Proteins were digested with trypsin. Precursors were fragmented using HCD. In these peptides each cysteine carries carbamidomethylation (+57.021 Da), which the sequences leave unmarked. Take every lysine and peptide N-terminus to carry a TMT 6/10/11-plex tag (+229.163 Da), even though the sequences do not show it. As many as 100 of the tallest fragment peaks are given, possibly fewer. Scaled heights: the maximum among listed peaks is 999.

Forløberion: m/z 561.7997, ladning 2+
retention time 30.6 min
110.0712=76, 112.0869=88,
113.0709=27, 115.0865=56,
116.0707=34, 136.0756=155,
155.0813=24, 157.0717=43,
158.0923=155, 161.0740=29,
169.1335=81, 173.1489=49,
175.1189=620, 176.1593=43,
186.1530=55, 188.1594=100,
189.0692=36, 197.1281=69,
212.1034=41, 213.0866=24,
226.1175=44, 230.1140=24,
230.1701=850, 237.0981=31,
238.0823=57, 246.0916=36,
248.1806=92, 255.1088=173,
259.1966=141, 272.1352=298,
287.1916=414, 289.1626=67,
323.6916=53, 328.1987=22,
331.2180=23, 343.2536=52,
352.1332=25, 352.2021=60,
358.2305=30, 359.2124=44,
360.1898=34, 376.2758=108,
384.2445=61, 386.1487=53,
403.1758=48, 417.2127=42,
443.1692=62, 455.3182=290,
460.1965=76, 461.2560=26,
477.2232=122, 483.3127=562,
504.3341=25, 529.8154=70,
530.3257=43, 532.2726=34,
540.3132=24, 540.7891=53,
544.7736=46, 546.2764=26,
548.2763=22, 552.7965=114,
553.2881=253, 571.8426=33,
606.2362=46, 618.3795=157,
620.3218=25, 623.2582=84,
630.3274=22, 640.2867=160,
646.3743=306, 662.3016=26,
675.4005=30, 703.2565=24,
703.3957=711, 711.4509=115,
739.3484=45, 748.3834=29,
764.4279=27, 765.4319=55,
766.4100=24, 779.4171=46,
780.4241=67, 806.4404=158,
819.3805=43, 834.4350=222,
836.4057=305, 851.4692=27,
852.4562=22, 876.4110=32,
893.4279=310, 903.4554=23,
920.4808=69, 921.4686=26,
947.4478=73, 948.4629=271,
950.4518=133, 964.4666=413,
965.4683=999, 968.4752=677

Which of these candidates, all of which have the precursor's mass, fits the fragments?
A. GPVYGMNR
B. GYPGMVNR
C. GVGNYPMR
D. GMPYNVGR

The answer is A, GPVYGMNR. Number of matched b and y ions: 12 for A, 6 for B, 4 for C and 4 for D.

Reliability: 0.99
Explained peaks: 230.1701 [cleaved tag] | 703.3957 [b5] | 175.1189 [y1] | 483.3127 [b3] | 287.1916 [b1] | 646.3743 [b4] | 836.4057 [y7] | 272.1352 [y2-NH3] | 455.3182 [a3] | 553.2881 [precursor-NH3++] | 834.4350 [b6] | 640.2867 [y5] | 806.4404 [a6] | 618.3795 [a4] | 136.0756 [immonium Y] | 158.0923 [y1-NH3] | 259.1966 [a1] | 477.2232 [y4] | 552.7965 [precursor-H2O++] | 112.0869 [immonium R-NH3] | 623.2582 [y5-NH3] | 169.1335 [internal-PV-CO] | 460.1965 [y4-NH3] | 197.1281 [internal-PV] | 289.1626 [y2] | 384.2445 [b2] | 403.1758 [y3-NH3] | 739.3484 [y6] | 819.3805 [y7-NH3] | 417.2127 [internal-PVYG] | 189.0692 [internal-GM] | 246.0916 [internal-MN] | 360.1898 [internal-PVY] | 675.4005 [a5] | 161.0740 [internal-GM-CO] | 352.1332 [internal-YGM]